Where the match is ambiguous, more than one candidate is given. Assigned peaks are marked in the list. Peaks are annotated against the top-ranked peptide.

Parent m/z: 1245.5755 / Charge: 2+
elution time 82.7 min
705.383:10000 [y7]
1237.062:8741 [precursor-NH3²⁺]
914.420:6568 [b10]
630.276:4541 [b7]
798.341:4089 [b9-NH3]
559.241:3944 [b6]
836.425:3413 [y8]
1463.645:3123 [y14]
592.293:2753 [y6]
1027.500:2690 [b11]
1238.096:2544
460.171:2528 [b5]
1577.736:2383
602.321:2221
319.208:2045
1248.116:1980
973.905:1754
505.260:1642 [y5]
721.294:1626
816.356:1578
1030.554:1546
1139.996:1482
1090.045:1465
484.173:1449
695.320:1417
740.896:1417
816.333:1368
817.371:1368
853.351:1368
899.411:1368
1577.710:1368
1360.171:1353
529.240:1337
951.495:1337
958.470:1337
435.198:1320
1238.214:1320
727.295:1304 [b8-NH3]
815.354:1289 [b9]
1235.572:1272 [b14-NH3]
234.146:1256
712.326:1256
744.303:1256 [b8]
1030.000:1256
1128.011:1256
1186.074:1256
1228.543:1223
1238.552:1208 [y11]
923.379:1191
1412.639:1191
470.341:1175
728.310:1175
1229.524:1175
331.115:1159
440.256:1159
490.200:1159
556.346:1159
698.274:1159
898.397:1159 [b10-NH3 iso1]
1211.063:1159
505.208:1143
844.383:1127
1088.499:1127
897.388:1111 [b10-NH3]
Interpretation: AEGSDVANAVLD[-18.0106]GADC[+71.0371]IMLSGETAK, 45%; alternatively AEGSDVANAVLDGAD[-18.0106]C[+71.0371]IMLSGETAK, 40%
The doubt is over which residue is modified.
Source protein: Pyruvate kinase PKM (PKM, P14618); Species: Homo sapiens

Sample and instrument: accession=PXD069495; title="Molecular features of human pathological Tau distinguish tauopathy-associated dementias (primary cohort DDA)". Origin (species): Homo sapiens. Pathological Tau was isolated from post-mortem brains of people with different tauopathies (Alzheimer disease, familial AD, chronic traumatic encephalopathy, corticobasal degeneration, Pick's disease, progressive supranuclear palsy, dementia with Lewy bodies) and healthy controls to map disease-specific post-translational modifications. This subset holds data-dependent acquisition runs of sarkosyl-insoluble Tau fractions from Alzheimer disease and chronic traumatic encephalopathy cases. Sample details: material: cerebral cortex; clinical group: chronic traumatic encephalopathy; extract: sarkosyl-insoluble fraction. Digestion was done with trypsin. MS used: timsTOF Pro.